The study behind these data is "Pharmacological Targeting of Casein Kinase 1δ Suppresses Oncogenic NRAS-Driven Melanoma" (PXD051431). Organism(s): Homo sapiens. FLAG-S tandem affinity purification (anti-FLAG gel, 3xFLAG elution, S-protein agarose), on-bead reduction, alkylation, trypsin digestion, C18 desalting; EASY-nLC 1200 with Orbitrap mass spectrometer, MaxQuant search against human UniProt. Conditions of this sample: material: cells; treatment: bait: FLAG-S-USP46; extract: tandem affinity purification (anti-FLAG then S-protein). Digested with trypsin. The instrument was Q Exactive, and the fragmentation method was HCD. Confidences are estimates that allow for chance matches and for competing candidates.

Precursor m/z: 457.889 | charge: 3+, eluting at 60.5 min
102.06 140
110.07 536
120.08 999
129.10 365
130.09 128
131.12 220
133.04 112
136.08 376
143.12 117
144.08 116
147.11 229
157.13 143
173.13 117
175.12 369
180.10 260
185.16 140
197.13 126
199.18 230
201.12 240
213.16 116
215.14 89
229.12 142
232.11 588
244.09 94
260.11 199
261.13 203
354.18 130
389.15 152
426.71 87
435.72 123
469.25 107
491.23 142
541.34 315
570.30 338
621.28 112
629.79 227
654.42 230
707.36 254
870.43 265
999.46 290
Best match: IC[Carbamidomethyl]VEYHTFFR
Match confidence: very high, 98%
Alternative assignments: none found
Elemental formula: C64H90N16O16S | Calculated mass: 1370.6441 Da | Intensity explained: 65% | Backbone bonds with an ion: 7 of 9 | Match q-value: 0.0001 | Taxon: Homo sapiens | Residues whose order the peaks leave open: C2-V3
What each peak is:
102.06	immonium E
110.07	immonium H
120.08	immonium F
133.04	immonium C(cam)
136.08	immonium Y
175.12	y1+
201.12	VE-CO internal
229.12	VE internal
232.11	C[Carbamidomethyl]V-CO internal
260.11	C[Carbamidomethyl]V internal
354.18	y5++
389.15	C[Carbamidomethyl]VE internal
426.71	y6-H2O++
435.72	y6++
469.25	y3+
491.23	y7-H2O++
570.30	y4+
621.28	y9-NH3++
629.79	y9++
707.36	y5+
870.43	y6+
999.46	y7+